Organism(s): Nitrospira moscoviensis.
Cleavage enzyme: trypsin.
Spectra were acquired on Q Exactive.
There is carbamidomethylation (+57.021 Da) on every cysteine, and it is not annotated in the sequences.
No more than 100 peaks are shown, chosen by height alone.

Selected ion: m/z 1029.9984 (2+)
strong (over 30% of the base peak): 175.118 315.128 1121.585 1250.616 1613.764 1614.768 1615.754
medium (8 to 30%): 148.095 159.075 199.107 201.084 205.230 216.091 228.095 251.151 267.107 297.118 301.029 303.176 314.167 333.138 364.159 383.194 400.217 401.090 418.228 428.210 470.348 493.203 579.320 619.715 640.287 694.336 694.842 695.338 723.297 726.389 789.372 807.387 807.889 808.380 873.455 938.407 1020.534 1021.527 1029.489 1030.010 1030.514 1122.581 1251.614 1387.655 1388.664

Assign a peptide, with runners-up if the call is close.
TGSSLPEHETFFFYLQR - almost certain, 99%

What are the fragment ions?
[(159.08, "b2"), (175.12, "y1"), (228.10, "b3-H2O"), (267.11, "EH internal"), (303.18, "y2"), (315.13, "b4-H2O"), (333.14, "b4"), (364.16, "PEH internal"), (428.21, "b5-H2O"), (493.20, "PEHE internal"), (579.32, "y4"), (694.34, "y10++"), (694.84, "y10++ isotope"), (695.34, "y10++ 2nd isotope"), (726.39, "y5"), (807.39, "y12++"), (807.89, "y12++ isotope"), (873.46, "y6"), (938.41, "b9"), (1020.53, "y7"), (1250.62, "y9"), (1251.61, "y9 isotope"), (1387.66, "y10"), (1388.66, "y10 isotope"), (1613.76, "y12"), (1614.77, "y12 isotope")]

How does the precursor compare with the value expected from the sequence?
A theoretical m/z of 1029.9996 puts the error at -1.2 ppm.